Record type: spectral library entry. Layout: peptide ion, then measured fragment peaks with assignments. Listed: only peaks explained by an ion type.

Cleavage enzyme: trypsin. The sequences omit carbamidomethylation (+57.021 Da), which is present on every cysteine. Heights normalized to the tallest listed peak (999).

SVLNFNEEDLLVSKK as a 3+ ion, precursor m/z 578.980
	m/z 1321.691: 52 y11+
	m/z 1174.629: 109 y10+
	m/z 1060.583: 80 y9+
	m/z 931.548: 100 y8+
	m/z 802.503: 61 y7+
	m/z 687.474: 77 y6+
	m/z 574.393: 77 y5+
	m/z 505.208: 14 int(NFNE)
	m/z 461.308: 132 y4+
	m/z 375.202: 34 int(LNF)
	m/z 362.239: 182 y3+
	m/z 342.204: 14 int(DLL)
	m/z 275.208: 33 y2+
	m/z 262.119: 66 int(NF)
	m/z 244.092: 29 int(NE)
	m/z 234.124: 107 int(NF-CO)
	m/z 228.134: 198 int(LN)
	m/z 216.134: 66 int(SK)
	m/z 213.159: 35 int(VL)
	m/z 200.140: 16 int(LN-CO)
	m/z 187.108: 291 b2+
	m/z 185.165: 58 int(VL-CO)
	m/z 169.097: 26 b2-H2O+
	m/z 159.113: 999 a2+
	m/z 147.113: 80 y1+
	m/z 130.086: 51 y1-NH3+
	m/z 129.102: 146 y1-H2O+
	m/z 120.081: 289 imm. F
ID confidence: 0.99

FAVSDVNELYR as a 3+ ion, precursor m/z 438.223
	m/z 694.350: 118 y5+
	m/z 677.321: 86 y5-NH3+
	m/z 580.308: 108 y4+
	m/z 502.226: 29 b5-H2O+
	m/z 451.267: 165 y3+
	m/z 338.182: 332 y2+
	m/z 321.154: 44 y2-NH3+
	m/z 318.182: 55 b3+
	m/z 302.134: 39 int(VSD)
	m/z 284.123: 33 int(VSD-H2O)
	m/z 219.113: 308 b2+
	m/z 191.118: 137 a2+
	m/z 175.118: 201 y1+
	m/z 136.076: 228 imm. Y
	m/z 120.081: 999 imm. F
	m/z 102.055: 163 imm. E
ID confidence: 0.99

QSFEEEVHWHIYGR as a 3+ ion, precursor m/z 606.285
	m/z 968.481: 431 y7+
	m/z 732.285: 261 b6-H2O+
	m/z 645.348: 999 y5+
	m/z 508.288: 567 y4+
	m/z 395.204: 655 y3+
	m/z 388.133: 61 int(EEE)
	m/z 378.174: 79 y3-NH3+
	m/z 345.159: 59 b3-H2O+
	m/z 324.144: 227 int(HW)
	m/z 296.149: 85 int(HW-CO)
	m/z 277.118: 323 int(FE)
	m/z 259.091: 127 int(EE)
	m/z 249.122: 266 int(FE-CO)
	m/z 241.082: 60 int(EE-H2O)
	m/z 237.135: 113 int(VH)
	m/z 232.140: 234 y2+
	m/z 216.098: 190 b2+
	m/z 199.072: 125 b2-NH3+
	m/z 198.087: 373 b2-H2O+
	m/z 188.103: 202 a2+
	m/z 175.119: 259 y1+
	m/z 159.092: 260 imm. W
	m/z 158.092: 75 y1-NH3+
	m/z 136.076: 323 imm. Y
ID confidence: 0.99

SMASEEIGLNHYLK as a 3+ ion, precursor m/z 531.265
	m/z 1086.585: 125 y9+
	m/z 957.556: 260 y8+
	m/z 844.468: 584 y7+
	m/z 827.447: 70 y7-NH3+
	m/z 787.447: 40 y6+
	m/z 674.365: 140 y5+
	m/z 657.334: 23 y5-NH3+
	m/z 560.317: 106 y4+
	m/z 528.258: 29 int(LNHY)
	m/z 423.260: 129 y3+
	m/z 422.214: 65 int(GLNH)
	m/z 417.161: 202 int(ASEE)
	m/z 415.171: 25 int(NHY)
	m/z 346.125: 193 int(SEE)
	m/z 328.113: 19 int(SEE-H2O)
	m/z 301.130: 38 int(HY)
	m/z 290.117: 34 b3+
	m/z 288.118: 42 int(ASE)
	m/z 270.109: 168 int(ASE-H2O)
	m/z 260.197: 33 y2+
	m/z 259.092: 152 int(EE)
	m/z 252.110: 24 int(NH)
	m/z 241.081: 35 int(EE-H2O)
	m/z 219.080: 372 b2+
	m/z 217.082: 222 int(SE)
	m/z 199.071: 67 int(SE-H2O)
	m/z 191.085: 999 a2+
	m/z 189.087: 131 int(SE-CO)
	m/z 159.076: 107 int(AS)
	m/z 147.113: 148 y1+
	m/z 141.066: 108 int(AS-H2O)
	m/z 136.076: 85 imm. Y
	m/z 131.081: 69 int(AS-CO)
	m/z 130.086: 98 y1-NH3+
	m/z 129.102: 106 y1-H2O+
	m/z 110.071: 69 imm. H
ID confidence: 0.99